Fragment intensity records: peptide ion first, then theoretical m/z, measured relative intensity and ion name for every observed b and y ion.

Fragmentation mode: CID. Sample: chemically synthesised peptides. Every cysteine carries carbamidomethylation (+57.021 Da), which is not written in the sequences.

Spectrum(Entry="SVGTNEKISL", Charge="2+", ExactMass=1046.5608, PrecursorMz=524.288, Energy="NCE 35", msms=[(187.108, 19, "b2"), (219.134, 36, "y2"), (244.129, 3, "b3"), (332.218, 3, "y3"), (345.177, 6, "b4"), (402.727, 2, "y7 2+"), (415.224, 2, "b8 2+"), (431.237, 18, "y8 2+"), (459.220, 32, "b5"), (460.313, 7, "y4"), (480.772, 4, "y9 2+"), (588.262, 7, "b6"), (589.356, 8, "y5"), (703.398, 14, "y6"), (716.357, 7, "b7"), (804.446, 7, "y7"), (829.441, 59, "b8"), (861.468, 100, "y8"), (916.473, 29, "b9")])

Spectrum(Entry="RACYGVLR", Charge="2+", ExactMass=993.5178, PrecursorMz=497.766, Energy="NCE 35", msms=[(175.119, 82, "y1"), (222.650, 3, "y4 2+"), (228.146, 8, "b2"), (276.123, 4, "b4 2+"), (288.203, 9, "y2"), (304.634, 5, "b5 2+"), (354.168, 4, "b6 2+"), (384.197, 9, "y6 2+"), (387.271, 5, "y3"), (388.176, 8, "b3"), (410.710, 6, "b7 2+"), (444.293, 16, "y4"), (551.240, 10, "b4"), (607.356, 15, "y5"), (608.261, 27, "b5"), (707.329, 85, "b6"), (767.387, 25, "y6"), (820.413, 100, "b7"), (838.424, 51, "y7")])

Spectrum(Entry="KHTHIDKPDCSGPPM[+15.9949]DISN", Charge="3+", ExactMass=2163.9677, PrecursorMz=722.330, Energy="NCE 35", msms=[(220.093, 4, "y2"), (367.209, 2, "b3"), (430.741, 1, "b7 2+"), (536.780, 3, "b9 2+"), (616.796, 1, "b10 2+"), (617.352, 2, "b5"), (660.312, 2, "b11 2+"), (688.822, 9, "b12 2+"), (692.292, 2, "y6"), (732.379, 4, "b6"), (737.349, 3, "b13 2+"), (774.819, 1, "y14 2+"), (785.875, 2, "b14 2+"), (789.345, 4, "y7"), (831.361, 2, "y15 2+"), (846.366, 2, "y8"), (859.393, 14, "b15 2+"), (860.474, 6, "b7"), (916.906, 36, "b16 2+"), (933.398, 1, "y9"), (950.414, 2, "y17 2+"), (973.448, 100, "b17 2+"), (1016.964, 27, "b18 2+"), (1018.944, 13, "y18 2+"), (1093.429, 1, "y10")])

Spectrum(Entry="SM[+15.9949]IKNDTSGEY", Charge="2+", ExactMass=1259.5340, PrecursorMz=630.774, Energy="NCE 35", msms=[(182.081, 2, "y1"), (235.075, 9, "b2"), (311.124, 2, "y2"), (348.159, 8, "b3"), (368.145, 5, "y3"), (447.205, 2, "b8 2+"), (455.177, 4, "y4"), (457.199, 2, "y8 2+"), (475.716, 3, "b9 2+"), (476.254, 8, "b4"), (513.741, 2, "y9 2+"), (540.237, 100, "b10 2+"), (556.225, 4, "y5"), (587.258, 8, "y10 2+"), (590.297, 7, "b5"), (671.252, 1, "y6"), (705.324, 3, "b6"), (785.295, 4, "y7"), (806.371, 5, "b7"), (893.403, 4, "b8"), (913.390, 5, "y8"), (950.425, 3, "b9"), (1026.474, 4, "y9"), (1079.467, 3, "b10")])

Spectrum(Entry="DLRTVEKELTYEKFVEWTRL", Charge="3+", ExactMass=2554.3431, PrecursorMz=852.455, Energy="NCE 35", msms=[(288.203, 4, "y2"), (385.219, 8, "b3"), (389.251, 8, "y3"), (486.267, 8, "b4"), (539.806, 8, "y8 2+"), (542.803, 4, "b9 2+"), (575.330, 38, "y4"), (585.336, 8, "b5"), (593.327, 4, "b10 2+"), (604.327, 4, "y9 2+"), (674.859, 12, "b11 2+"), (685.859, 12, "y10 2+"), (704.373, 46, "y5"), (714.378, 31, "b6"), (736.383, 15, "y11 2+"), (739.380, 27, "b12 2+"), (792.925, 15, "y12 2+"), (803.441, 100, "y6"), (842.473, 12, "b7"), (876.962, 12, "b14 2+"), (921.493, 12, "y14 2+"), (926.496, 31, "b15 2+"), (950.509, 73, "y7"), (971.516, 19, "b8"), (991.017, 42, "b16 2+"), (1035.549, 8, "y16 2+"), (1078.604, 23, "y8"), (1084.057, 12, "b17 2+"), (1084.600, 23, "b9"), (1086.073, 15, "y17 2+"), (1134.581, 8, "b18 2+"), (1164.123, 12, "y18 2+"), (1185.647, 4, "b10"), (1207.647, 19, "y9"), (1212.632, 8, "b19 2+"), (1220.665, 4, "y19 2+"), (1370.710, 8, "y10"), (1477.753, 8, "b12")])

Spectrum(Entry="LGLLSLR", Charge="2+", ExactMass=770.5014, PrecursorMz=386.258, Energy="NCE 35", msms=[(171.113, 21, "b2"), (175.119, 7, "y1"), (284.197, 50, "b3"), (288.203, 10, "y2"), (301.205, 36, "y5 2+"), (329.716, 5, "y6 2+"), (375.235, 92, "y3"), (397.281, 16, "b4"), (484.313, 5, "b5"), (488.319, 100, "y4"), (597.397, 2, "b6"), (601.403, 50, "y5"), (658.425, 50, "y6")])

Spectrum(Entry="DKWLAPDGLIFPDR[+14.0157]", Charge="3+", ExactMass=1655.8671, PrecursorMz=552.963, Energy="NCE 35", msms=[(189.135, 16, "y1"), (201.111, 5, "y3 2+"), (244.129, 3, "b2"), (272.150, 2, "b4 2+"), (274.645, 38, "y4 2+"), (304.162, 7, "y2"), (331.187, 32, "y5 2+"), (387.729, 3, "y6 2+"), (401.214, 94, "y3"), (416.240, 4, "y7 2+"), (430.208, 3, "b3"), (442.219, 4, "b8 2+"), (473.753, 8, "y8 2+"), (498.761, 100, "b9 2+"), (522.280, 57, "y9 2+"), (543.293, 36, "b4"), (548.283, 93, "y4"), (614.330, 61, "b5"), (628.837, 72, "b11 2+"), (661.367, 56, "y5"), (677.364, 2, "b12 2+"), (707.380, 6, "y12 2+"), (711.382, 2, "b6"), (774.451, 4, "y6"), (826.409, 2, "b7"), (831.472, 1, "y7"), (883.431, 6, "b8"), (946.499, 2, "y8"), (996.515, 44, "b9"), (1109.599, 16, "b10"), (1256.667, 1, "b11")])

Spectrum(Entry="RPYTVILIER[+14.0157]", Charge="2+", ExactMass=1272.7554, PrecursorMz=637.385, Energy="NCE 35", msms=[(189.135, 17, "y1"), (254.161, 2, "b2"), (318.177, 3, "y2"), (365.716, 2, "b6 2+"), (417.224, 2, "b3"), (422.258, 7, "b7 2+"), (431.261, 5, "y3"), (478.800, 2, "b8 2+"), (518.272, 2, "b4"), (544.345, 8, "y4"), (559.334, 3, "y9 2+"), (617.341, 7, "b5"), (657.429, 11, "y5"), (730.425, 18, "b6"), (756.498, 10, "y6"), (843.509, 29, "b7"), (857.545, 15, "y7"), (956.593, 31, "b8"), (1020.609, 12, "y8"), (1085.635, 100, "b9"), (1117.662, 91, "y9")])

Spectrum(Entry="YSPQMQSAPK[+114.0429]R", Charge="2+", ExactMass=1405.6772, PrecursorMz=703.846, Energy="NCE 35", msms=[(476.214, 1, "b4"), (514.310, 19, "y3"), (578.798, 100, "y9 2+"), (585.347, 5, "y4"), (607.254, 3, "b5"), (622.314, 3, "y10 2+"), (672.379, 10, "y5"), (735.313, 2, "b6"), (800.437, 7, "y6"), (822.345, 1, "b7"), (893.382, 4, "b8"), (931.478, 6, "y7"), (1059.536, 1, "y8"), (1232.573, 1, "b10")])

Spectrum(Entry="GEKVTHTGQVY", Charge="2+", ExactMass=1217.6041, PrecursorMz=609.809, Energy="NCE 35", msms=[(182.081, 2, "y1"), (187.071, 1, "b2"), (281.150, 8, "y2"), (315.166, 2, "b3"), (377.198, 2, "b7 2+"), (405.709, 1, "b8 2+"), (409.208, 2, "y3"), (414.235, 13, "b4"), (452.730, 2, "y8 2+"), (466.230, 3, "y4"), (469.738, 29, "b9 2+"), (515.282, 8, "b5"), (516.777, 14, "y9 2+"), (519.272, 100, "b10 2+"), (567.277, 10, "y5"), (581.299, 2, "y10 2+"), (652.341, 16, "b6"), (704.336, 18, "y6"), (753.389, 9, "b7"), (805.384, 21, "y7"), (810.410, 4, "b8"), (904.452, 17, "y8"), (938.469, 20, "b9"), (1032.547, 2, "y9"), (1037.537, 5, "b10")])